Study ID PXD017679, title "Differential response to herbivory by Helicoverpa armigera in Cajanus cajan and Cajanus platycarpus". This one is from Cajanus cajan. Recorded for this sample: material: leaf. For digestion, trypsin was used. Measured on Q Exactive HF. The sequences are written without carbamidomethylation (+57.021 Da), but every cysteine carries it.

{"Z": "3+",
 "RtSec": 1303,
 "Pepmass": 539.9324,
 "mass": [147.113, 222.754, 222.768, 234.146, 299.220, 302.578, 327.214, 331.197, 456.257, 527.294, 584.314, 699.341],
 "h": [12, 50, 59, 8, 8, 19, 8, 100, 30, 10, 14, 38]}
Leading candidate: RAVEAGDNGGSSSVPSK
Estimated confidence: near certain
Other candidates: none found
PTMs: none
Elemental formula: C64H108N22O27
Calculated monoisotopic mass: 1616.7754 Da
Precursor error: -0.0 ppm
Cleavages seen: 8 of 16
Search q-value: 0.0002
Source protein: Ras-related protein Rab11D (KK1_033415, A0A151RRA3)
Location: 181-197
Organism: Cajanus cajan
Marked peaks:
- 147.113: y1 +K
- 234.146: y2 +S
- 331.197: y3 +P
- 327.214: b3 +RAV
- 456.257: b4 +E
- 527.294: b5 +A
- 584.314: b6 +G
- 699.341: b7 +D
- 299.220: a3